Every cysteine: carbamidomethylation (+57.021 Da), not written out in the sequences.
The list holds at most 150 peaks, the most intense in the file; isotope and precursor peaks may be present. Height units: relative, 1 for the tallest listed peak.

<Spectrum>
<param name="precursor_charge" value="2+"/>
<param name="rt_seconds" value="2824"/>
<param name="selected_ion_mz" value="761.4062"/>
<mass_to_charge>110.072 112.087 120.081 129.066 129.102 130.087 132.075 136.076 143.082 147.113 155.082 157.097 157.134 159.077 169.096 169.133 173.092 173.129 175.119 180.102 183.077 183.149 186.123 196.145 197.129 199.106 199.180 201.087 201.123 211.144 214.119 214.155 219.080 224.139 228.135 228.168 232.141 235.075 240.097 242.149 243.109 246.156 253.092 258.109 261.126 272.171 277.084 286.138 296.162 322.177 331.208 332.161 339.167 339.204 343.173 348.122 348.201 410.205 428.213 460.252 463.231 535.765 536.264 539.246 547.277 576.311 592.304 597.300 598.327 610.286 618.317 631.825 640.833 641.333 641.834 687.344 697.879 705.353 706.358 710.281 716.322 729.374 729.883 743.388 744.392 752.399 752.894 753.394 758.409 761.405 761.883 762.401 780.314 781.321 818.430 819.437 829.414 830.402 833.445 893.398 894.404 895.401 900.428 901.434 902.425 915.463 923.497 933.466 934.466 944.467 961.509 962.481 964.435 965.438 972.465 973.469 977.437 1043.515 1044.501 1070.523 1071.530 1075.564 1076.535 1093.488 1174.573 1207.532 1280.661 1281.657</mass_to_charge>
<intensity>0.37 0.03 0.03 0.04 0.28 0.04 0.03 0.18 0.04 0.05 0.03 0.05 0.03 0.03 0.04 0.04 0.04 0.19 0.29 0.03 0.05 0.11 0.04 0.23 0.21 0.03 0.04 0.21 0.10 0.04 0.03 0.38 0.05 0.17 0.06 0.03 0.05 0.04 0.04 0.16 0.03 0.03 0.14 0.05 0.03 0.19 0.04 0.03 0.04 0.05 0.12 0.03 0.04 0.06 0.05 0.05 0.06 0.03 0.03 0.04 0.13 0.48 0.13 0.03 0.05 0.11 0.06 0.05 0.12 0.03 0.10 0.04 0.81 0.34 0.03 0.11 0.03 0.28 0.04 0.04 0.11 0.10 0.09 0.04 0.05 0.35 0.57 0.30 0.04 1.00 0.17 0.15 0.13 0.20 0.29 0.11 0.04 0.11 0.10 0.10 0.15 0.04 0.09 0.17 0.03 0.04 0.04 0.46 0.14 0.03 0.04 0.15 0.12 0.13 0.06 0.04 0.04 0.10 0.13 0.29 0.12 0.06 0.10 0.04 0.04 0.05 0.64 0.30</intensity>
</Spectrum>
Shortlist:
#1 QLPLHDLSASEVGR, probability 99%
Modifications: none | Molecular formula: C65H108N20O22 | Calculated monoisotopic mass: 1520.7947 Da | Precursor mass error: +2.1 ppm | Intensity explained: 64% | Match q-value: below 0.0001
Fragment matches:
110.072 imm. H
112.087 imm. R-NH3
129.102 int(VG-CO)
157.097 int(VG)
159.077 int(SA)
173.129 int(LS-CO)
175.119 y1
183.149 int(LP-CO)
201.123 int(LS)
211.144 int(LP)
214.155 a2
224.139 b2-H2O
232.141 y2
242.149 b2
253.092 int(HD)
286.138 int(EVG)
322.177 b3-NH3
331.208 y3
339.204 b3
348.201 int(PLH)
460.252 y4
463.231 int(PLHD)
535.765 y10++
536.264 y10++ M+1
547.277 y5
576.311 int(PLHDL)
592.304 y11++
618.317 y6
631.825 y12-H2O++
640.833 y12++
641.333 y12++ M+1
641.834 y12++ M+2
687.344 b6-NH3
705.353 y7
706.358 y7 M+1
752.399 prec-H2O++
752.894 prec-NH3++
753.394 prec-NH3++ M+1
761.405 prec++
818.430 y8
819.437 y8 M+1
915.463 y9-H2O
933.466 y9
934.466 y9 M+1
1070.523 y10
1071.530 y10 M+1
1174.573 b11-NH3
1280.661 y12
1281.657 y12 M+1

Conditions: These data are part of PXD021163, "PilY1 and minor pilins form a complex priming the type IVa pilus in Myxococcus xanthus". In terms of species, the sample is from Myxococcus xanthus DK 1622. Sample details: strain: DK1622 derivative. The protein sample was treated with trypsin for digestion. Instrument used: Q Exactive.